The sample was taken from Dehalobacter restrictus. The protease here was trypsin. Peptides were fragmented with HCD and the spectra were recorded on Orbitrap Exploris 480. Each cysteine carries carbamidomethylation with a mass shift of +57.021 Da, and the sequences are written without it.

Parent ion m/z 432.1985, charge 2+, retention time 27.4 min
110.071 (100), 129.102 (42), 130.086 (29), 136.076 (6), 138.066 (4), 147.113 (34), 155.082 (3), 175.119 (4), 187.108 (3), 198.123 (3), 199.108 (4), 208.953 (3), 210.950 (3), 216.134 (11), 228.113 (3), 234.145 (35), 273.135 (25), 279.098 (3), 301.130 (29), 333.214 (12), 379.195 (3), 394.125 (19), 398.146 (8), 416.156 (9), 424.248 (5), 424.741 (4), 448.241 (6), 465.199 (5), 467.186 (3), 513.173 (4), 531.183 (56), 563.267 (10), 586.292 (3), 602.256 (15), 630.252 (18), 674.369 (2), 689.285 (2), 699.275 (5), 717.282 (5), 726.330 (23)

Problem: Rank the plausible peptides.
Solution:
  HYDDVSK (prob. 99%)

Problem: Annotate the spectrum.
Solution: immonium H at 110.071 | y1-H2O at 129.102 | y1-NH3 at 130.086 | immonium Y at 136.076 | y1 at 147.113 | internal-VS at 187.108 | y2-H2O at 216.134 | y2 at 234.145 | a2 at 273.135 | internal-YD at 279.098 | b2 at 301.130 | y3 at 333.214 | internal-YDD at 394.125 | b3-H2O at 398.146 | b3 at 416.156 | y4 at 448.241 | b4-H2O at 513.173 | b4 at 531.183 | y5 at 563.267 | a5 at 602.256 | b5 at 630.252 | a6 at 689.285 | b6-H2O at 699.275 | b6 at 717.282 | y6 at 726.330